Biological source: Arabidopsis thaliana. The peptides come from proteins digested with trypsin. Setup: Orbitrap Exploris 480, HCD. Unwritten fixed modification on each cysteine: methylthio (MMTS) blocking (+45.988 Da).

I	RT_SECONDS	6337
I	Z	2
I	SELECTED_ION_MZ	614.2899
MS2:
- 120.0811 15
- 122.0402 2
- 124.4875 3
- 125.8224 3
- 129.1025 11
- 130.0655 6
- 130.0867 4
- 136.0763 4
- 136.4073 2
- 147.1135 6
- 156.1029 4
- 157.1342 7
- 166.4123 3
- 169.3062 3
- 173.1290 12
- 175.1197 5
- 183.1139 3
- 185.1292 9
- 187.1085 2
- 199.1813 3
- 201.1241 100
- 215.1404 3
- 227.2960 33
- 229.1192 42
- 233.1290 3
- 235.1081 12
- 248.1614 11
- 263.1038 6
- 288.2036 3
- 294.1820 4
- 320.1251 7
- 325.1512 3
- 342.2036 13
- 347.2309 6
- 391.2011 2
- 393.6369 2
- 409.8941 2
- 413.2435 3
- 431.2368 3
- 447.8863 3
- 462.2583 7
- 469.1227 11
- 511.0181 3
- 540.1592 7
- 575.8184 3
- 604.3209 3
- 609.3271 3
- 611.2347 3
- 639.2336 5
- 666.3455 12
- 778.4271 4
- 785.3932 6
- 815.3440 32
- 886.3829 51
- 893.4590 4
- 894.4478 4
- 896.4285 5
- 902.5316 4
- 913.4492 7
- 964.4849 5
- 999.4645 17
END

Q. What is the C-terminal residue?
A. The residue is lysine (K).

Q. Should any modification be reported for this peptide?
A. None to report.

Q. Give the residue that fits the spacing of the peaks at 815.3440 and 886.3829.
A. Here the gap is 71.0389, a match for alanine (A) with its residue mass of 71.0371.

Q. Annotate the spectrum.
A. 147.1135 y1, 248.1614 y2, 347.2309 y3, 462.2583 y4, 609.3271 y5, 666.3455 y6, 815.3440 y7, 886.3829 y8, 999.4645 y9, 229.1192 b2, 342.2036 b3, 413.2435 b4, 129.1025 y1-H2O, 130.0867 y1-NH3, 201.1241 a2, 157.1342 internal IA-CO, 185.1292 internal IA, 235.1081 internal FD-CO, 263.1038 internal FD, 320.1251 internal GFD, 469.1227 internal CGFD, 120.0811 Imm-F

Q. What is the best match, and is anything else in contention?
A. {"DIIACGFDVTK": 0.99}

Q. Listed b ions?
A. b2, b3 and b4.

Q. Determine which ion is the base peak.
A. The peak at m/z 201.1241 is assigned to a2, which represents the first 2 residues (DI), charge 1+, minus CO.